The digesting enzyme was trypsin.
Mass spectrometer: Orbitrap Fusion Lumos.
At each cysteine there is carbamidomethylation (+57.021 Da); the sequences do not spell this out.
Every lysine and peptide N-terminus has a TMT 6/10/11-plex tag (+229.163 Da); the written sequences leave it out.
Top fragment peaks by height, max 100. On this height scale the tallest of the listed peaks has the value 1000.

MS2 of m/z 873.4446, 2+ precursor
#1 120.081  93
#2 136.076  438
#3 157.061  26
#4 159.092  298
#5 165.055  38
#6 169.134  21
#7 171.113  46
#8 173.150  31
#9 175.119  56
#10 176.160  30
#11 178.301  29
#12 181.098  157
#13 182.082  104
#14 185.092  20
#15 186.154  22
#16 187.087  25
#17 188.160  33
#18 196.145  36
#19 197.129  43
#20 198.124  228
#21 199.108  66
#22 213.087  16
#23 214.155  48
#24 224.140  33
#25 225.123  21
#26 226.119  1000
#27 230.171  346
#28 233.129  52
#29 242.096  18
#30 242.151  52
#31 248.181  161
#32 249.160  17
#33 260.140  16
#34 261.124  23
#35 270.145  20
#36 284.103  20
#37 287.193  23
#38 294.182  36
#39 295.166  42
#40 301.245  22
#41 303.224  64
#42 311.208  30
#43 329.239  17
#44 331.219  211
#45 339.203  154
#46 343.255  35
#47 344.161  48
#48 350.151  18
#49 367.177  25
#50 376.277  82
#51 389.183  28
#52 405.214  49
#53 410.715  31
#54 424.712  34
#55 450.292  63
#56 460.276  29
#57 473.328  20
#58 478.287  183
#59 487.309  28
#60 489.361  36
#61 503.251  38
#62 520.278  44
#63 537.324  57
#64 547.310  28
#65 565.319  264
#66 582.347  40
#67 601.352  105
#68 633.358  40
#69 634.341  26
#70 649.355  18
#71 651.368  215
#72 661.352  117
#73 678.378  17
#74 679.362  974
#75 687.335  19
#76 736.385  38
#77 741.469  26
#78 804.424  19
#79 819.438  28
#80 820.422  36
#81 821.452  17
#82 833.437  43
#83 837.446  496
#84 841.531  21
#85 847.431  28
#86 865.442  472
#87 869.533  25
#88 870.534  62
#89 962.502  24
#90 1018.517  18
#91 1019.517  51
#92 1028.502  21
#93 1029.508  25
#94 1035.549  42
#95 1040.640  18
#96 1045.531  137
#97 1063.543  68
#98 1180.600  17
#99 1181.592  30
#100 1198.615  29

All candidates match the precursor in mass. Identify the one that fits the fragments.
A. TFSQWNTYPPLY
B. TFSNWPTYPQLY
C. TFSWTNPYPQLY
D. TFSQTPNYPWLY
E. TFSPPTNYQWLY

B, that is, TFSNWPTYPQLY.

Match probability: 0.99
Annotation:
120.08 F immonium
136.08 Y immonium
159.09 W immonium
171.11 int PT-28
181.10 int PT-18
182.08 y1
198.12 int PQ-28
199.11 int PT
214.16 int QL-28
226.12 int PQ
230.17 cleaved tag
233.13 int YP-28
242.15 int QL
261.12 int YP
295.17 y2
303.22 a1
331.22 b1
339.20 int PQL
389.18 int YPQ
405.21 y3-18
450.29 a2
460.28 b2-18
478.29 b2
503.25 y4-17
520.28 y4
537.32 a3
547.31 b3-18
565.32 b3
651.37 a4
661.35 b4-18
679.36 b4
837.45 a5
847.43 b5-18
865.44 b5
962.50 b6
1035.55 a7
1045.53 b7-18
1063.54 b7